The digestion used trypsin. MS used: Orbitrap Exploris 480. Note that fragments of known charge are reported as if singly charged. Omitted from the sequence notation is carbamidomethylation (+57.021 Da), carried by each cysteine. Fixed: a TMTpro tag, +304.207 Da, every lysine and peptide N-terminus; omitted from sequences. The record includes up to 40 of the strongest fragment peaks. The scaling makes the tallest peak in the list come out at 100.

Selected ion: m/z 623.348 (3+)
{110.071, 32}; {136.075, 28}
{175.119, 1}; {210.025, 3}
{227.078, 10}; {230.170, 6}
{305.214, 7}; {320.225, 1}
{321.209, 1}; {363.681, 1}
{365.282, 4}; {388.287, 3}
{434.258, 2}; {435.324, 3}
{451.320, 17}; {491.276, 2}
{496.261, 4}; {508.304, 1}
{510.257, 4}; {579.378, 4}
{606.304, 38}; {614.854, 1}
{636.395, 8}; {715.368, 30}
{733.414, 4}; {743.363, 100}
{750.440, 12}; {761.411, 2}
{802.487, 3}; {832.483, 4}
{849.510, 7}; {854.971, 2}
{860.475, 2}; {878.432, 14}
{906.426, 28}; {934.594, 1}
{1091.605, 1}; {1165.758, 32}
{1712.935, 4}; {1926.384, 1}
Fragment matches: immonium H 110.07, immonium Y 136.08, tag ion 305.21, b1+ 434.26, y1+ 451.32, b2+ 491.28, b6++ 510.26, y2+ 579.38, b3+ 606.30, y3+ 636.40, a4+ 715.37, y4-NH3+ 733.41, b4+ 743.36, y4+ 750.44, y5-NH3+ 832.48, y5+ 849.51, a5+ 878.43, b5+ 906.43
Candidate peptides:
1) EGDHYIVNGQK - 0.90
Monoisotopic mass: 1867.0085 Da
Bonds covered: 10 of 10
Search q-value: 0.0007
Precursor neutral mass: 1867.022 Da
Order taken from the database: none